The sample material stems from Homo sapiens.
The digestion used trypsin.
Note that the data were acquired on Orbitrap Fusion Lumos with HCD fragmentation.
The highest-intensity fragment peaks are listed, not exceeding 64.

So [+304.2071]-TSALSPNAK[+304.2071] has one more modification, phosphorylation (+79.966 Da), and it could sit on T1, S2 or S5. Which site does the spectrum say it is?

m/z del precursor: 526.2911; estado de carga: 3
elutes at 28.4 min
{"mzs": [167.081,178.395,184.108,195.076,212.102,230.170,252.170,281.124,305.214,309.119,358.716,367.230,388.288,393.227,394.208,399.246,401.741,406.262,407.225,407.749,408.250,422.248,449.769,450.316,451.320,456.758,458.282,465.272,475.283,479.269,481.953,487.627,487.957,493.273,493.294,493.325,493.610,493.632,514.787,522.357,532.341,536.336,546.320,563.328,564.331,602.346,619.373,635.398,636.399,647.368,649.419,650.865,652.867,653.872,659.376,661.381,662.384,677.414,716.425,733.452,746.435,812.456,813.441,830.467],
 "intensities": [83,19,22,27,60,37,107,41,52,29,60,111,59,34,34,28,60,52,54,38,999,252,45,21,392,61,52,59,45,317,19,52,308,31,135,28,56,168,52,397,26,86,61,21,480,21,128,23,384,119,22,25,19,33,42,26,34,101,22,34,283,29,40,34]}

When tested against b2+ at 493.294, b3+ at 564.331 and b4+ at 677.414, the placement at S5 holds and the placement at S2 does not. The site that agrees with b2+ at 493.294, b3+ at 564.331 and b4+ at 677.414 is S5 and not T1. S5 carries the modification: [+304.2071]-TSALS[+79.9663]PNAK[+304.2071].

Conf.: 99%
Fragment assignments: 451.320 -> y1+, 522.357 -> y2+, 636.399 -> y3+, 733.452 -> y4+, 367.230 -> y4++, 406.262 -> b1+, 493.294 -> b2+, 564.331 -> b3+, 677.414 -> b4+, 619.373 -> y3-NH3+, 716.425 -> y4-NH3+, 358.716 -> y4-NH3++, 401.741 -> y5-H3PO4++, 458.282 -> y6-H3PO4++, 475.283 -> b2-H2O+, 546.320 -> b3-H2O+, 746.435 -> b5-H3PO4+, 536.336 -> a3+, 649.419 -> a4+, 493.632 -> parent-H3PO4+++, 184.108 -> internal PN-CO, 212.102 -> internal PN, 305.214 -> whole tag